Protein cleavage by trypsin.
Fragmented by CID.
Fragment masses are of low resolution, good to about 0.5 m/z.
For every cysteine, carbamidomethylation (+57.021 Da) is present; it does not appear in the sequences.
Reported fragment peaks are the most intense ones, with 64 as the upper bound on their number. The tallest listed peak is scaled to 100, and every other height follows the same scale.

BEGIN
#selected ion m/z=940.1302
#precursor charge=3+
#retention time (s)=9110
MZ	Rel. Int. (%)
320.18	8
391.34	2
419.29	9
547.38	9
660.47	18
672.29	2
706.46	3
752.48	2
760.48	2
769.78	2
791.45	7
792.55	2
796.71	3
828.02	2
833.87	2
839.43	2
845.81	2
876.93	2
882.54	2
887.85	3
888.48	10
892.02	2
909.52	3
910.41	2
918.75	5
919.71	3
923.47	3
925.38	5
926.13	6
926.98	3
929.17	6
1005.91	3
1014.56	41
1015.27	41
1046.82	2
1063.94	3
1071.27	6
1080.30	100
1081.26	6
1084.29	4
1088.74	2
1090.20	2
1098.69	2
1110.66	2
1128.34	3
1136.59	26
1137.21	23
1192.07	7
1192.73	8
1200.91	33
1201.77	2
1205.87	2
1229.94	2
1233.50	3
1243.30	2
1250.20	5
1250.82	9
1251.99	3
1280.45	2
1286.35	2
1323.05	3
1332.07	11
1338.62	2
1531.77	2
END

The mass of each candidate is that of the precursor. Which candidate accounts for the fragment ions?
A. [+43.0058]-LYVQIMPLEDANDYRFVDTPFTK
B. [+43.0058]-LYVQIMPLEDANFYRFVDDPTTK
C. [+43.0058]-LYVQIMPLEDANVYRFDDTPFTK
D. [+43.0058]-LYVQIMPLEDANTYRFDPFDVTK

D, i.e. [+43.0058]-LYVQIMPLEDANTYRFDPFDVTK.

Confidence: good
Interpreted peaks:
- 706.46: y6
- 909.52: y15^2+
- 1014.56: y17^2+
- 1080.30: y18^2+
- 1136.59: y19^2+
- 1200.91: y20^2+
- 1250.20: y21^2+
- 1332.07: y22^2+
- 320.18: b2
- 419.29: b3
- 547.38: b4
- 660.47: b5
- 791.45: b6
- 888.48: b7
- 1531.77: b13
- 926.13: b15^2+
- 1286.35: b21^2+
- 391.34: a3
- 792.55: b6 M+1